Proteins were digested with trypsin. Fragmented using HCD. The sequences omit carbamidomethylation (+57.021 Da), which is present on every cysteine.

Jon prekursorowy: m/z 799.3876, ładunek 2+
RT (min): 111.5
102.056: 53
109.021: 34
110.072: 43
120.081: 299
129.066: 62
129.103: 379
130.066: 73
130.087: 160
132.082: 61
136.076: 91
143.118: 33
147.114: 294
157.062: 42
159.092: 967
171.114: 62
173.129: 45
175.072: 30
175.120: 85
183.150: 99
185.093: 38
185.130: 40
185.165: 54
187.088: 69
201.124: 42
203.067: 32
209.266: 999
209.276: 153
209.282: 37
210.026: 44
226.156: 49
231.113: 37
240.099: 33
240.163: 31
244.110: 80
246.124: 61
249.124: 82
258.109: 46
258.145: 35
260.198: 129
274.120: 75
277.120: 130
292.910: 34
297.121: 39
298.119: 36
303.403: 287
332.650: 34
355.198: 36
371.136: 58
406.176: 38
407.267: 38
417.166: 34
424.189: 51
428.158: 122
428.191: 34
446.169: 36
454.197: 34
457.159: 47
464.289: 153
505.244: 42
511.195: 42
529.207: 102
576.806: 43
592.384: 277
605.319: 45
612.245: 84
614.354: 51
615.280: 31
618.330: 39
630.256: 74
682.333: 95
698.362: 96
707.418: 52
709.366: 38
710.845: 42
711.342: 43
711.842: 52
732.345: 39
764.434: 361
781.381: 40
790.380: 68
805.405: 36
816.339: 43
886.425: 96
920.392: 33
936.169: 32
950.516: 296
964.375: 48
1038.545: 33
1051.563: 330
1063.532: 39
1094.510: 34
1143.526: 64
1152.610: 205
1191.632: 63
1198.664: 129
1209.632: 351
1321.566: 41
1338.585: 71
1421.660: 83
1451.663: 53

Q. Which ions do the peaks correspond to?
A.
| m/z | ion |
|---|---|
| 120.081 | imm. F |
| 129.103 | y1-H2O |
| 130.087 | y1-NH3 |
| 147.114 | y1 |
| 159.092 | imm. W |
| 175.072 | a2 |
| 203.067 | b2 |
| 244.110 | internal WG |
| 246.124 | internal SW-CO |
| 260.198 | y2 |
| 274.120 | internal SW |
| 371.136 | b3-H2O |
| 407.267 | y3 |
| 428.158 | b4-H2O |
| 446.169 | b4 |
| 464.289 | y4 |
| 529.207 | b5-H2O |
| 576.806 | y10^2+ |
| 592.384 | y5 |
| 605.319 | y11^2+ |
| 630.256 | b6-H2O |
| 698.362 | y12^2+ |
| 707.418 | y6 |
| 764.434 | y7 |
| 790.380 | p-H2O^2+ |
| 816.339 | b7-H2O |
| 950.516 | y8 |
| 1051.563 | y9 |
| 1152.610 | y10 |
| 1191.632 | y11-H2O |
| 1209.632 | y11 |
| 1321.566 | b12-NH3 |
| 1338.585 | b12 |
| 1451.663 | b13 |

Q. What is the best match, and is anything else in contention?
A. N[Deamidated]SWGTTWGDKGFIK
Posterior probability: 0.99

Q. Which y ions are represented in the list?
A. y1, y2, y3, y4, y5, y6, y7, y8, y9, y10, y11 and y12.

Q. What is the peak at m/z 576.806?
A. The signal at m/z 576.806 corresponds to y10^2+, namely the last 10 residues (TTWGDKGFIK), charge 2+.

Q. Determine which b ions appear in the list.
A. b2, b4, b12 and b13.